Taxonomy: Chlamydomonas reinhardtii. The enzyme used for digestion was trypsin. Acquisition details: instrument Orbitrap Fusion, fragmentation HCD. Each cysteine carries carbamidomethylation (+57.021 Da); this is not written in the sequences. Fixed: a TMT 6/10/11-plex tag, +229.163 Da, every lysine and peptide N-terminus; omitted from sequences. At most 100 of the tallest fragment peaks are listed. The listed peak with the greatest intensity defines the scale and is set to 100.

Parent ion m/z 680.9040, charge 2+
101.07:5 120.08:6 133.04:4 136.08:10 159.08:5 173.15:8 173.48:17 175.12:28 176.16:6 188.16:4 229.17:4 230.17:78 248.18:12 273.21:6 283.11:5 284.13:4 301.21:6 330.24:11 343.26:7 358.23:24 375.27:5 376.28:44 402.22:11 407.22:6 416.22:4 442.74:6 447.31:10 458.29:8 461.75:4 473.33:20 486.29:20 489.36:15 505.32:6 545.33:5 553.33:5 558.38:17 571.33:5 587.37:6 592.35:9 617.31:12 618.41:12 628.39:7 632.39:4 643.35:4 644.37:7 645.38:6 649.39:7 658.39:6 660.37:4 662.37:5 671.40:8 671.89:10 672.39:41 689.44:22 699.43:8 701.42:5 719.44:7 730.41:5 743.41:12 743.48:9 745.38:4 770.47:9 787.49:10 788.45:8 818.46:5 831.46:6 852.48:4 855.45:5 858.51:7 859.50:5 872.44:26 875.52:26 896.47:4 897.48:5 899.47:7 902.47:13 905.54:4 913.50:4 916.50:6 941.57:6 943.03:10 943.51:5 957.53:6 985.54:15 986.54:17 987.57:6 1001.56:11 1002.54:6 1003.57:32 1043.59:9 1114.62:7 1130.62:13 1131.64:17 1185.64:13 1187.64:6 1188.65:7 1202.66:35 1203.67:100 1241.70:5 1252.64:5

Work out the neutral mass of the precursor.
1359.793 Da = 2 × (m/z − 1.00728).

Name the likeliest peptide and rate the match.
* QQWAELK (prob. 0.99)

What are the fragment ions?
230.17 tag ion, 376.28 y1+, 672.39 precursor-NH3++, 1003.57 y6+, 875.52 y5+, 872.44 b5+, 358.23 b1+, 689.44 y4+, 486.29 b2+, 986.54 y6-NH3+, 985.54 b6+, 489.36 y2+, 743.41 b4+, 618.41 y3+, 330.24 a1+, 671.89 precursor-H2O++, 458.29 a2+, 858.51 y5-NH3+, 644.37 a3+, 101.07 imm Q

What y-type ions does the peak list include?
y1, y2, y3, y4, y5 and y6.

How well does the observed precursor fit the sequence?
Theoretical m/z 680.9031; mass error +1.3 ppm.

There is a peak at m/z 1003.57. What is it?
For m/z 1003.57, the assignment is y6+: the last 6 residues (QWAELK), charge 1+.

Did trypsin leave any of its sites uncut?
There are none.